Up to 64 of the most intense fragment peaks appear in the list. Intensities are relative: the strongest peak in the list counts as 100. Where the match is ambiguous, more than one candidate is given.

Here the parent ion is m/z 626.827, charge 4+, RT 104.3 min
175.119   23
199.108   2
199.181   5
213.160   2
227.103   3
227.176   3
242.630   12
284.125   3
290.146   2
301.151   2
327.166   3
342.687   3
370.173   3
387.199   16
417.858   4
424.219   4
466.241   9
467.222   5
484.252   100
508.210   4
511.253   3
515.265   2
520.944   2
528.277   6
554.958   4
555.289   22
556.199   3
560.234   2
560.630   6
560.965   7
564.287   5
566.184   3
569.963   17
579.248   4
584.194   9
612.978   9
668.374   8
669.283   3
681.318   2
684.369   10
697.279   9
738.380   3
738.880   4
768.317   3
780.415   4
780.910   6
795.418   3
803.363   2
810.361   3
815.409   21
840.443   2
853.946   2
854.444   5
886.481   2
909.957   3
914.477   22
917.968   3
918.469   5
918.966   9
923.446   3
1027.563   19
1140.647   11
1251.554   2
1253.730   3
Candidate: KGDLNVGMVLILPEGFELAPPDR with an aluminium ion in place of three protons (+23.958 Da); the site is not settled
How sure: fairly confident
Protein match: Cytochrome f (petA, P23577)
Taxon: Chlamydomonas reinhardtii
Precursor neutral mass: 2503.279 Da
Assigned peaks:
484.252 y4
175.119 y1
555.289 y5
914.477 b9
815.409 b8
1027.563 b10
387.199 y3
242.630 y4^2
1140.647 b11
684.369 b7
466.241 y4-H2O
697.279 int PE(al)GFEL
918.966 b17^2
584.194 int PE(al)GFE
668.374 y6
780.910 b15^2
528.277 b5
199.181 int LI-CO
854.444 b16^2
467.222 y4-NH3
511.253 b5-NH3
909.957 b17-H2O^2
284.125 b3-NH3
1253.730 b12
227.176 int LI
370.173 y3-NH3
342.687 b7^2
301.151 b3
199.108 b4-NH3^2
1251.554 y11
290.146 y2
886.481 a9
213.160 int VL

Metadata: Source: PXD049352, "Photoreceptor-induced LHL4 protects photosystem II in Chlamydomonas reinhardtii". The sample comes from Chlamydomonas reinhardtii. Proteolytic enzyme: trypsin. Note that the instrument was Orbitrap Exploris 480.